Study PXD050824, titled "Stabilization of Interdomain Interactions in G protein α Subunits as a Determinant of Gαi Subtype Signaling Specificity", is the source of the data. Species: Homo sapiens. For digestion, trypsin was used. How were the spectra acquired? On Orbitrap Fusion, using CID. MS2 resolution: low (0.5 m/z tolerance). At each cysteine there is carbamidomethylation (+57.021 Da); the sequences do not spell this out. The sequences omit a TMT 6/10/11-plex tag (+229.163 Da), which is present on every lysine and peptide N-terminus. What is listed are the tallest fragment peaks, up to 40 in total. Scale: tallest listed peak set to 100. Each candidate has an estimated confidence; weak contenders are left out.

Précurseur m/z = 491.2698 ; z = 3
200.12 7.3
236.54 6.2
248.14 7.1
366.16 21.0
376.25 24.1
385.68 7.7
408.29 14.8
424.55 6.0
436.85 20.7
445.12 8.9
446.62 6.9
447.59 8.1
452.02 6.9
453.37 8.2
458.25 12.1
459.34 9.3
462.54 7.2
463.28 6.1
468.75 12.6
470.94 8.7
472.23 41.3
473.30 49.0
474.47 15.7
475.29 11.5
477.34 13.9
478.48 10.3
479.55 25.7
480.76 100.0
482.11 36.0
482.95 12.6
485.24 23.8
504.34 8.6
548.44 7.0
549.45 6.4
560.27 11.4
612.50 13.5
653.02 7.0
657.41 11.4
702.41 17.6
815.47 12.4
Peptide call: LETELGQPAER
Reliability: 0.90
Modifications: only the fixed ones | Formula: C60[13C]4H107N16[15N]O22 | Precursor error: -0.4 ppm | Intensity explained: 23% | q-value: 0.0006 | Neutral mass: 1470.788 Da
Assigned peaks:
200.12 7.3 <unassigned>
236.54 6.2 <unassigned>
248.14 7.1 <unassigned>
366.16 21.0 <unassigned>
376.25 24.1 <unassigned>
385.68 7.7 <y7++>
408.29 14.8 <b5++>
424.55 6.0 <unassigned>
436.85 20.7 <b6++>
445.12 8.9 <unassigned>
446.62 6.9 <unassigned>
447.59 8.1 <unassigned>
452.02 6.9 <unassigned>
453.37 8.2 <unassigned>
458.25 12.1 <unassigned>
459.34 9.3 <unassigned>
462.54 7.2 <unassigned>
463.28 6.1 <unassigned>
468.75 12.6 <unassigned>
470.94 8.7 <unassigned>
472.23 41.3 <y4+>
473.30 49.0 <unassigned>
474.47 15.7 <unassigned>
475.29 11.5 <unassigned>
477.34 13.9 <unassigned>
478.48 10.3 <unassigned>
479.55 25.7 <unassigned>
480.76 100.0 <unassigned>
482.11 36.0 <unassigned>
482.95 12.6 <unassigned>
485.24 23.8 <precursor-H2O+++>
504.34 8.6 <unassigned>
548.44 7.0 <unassigned>
549.45 6.4 <unassigned>
560.27 11.4 <unassigned>
612.50 13.5 <unassigned>
653.02 7.0 <unassigned>
657.41 11.4 <y6+>
702.41 17.6 <b4+>
815.47 12.4 <b5+>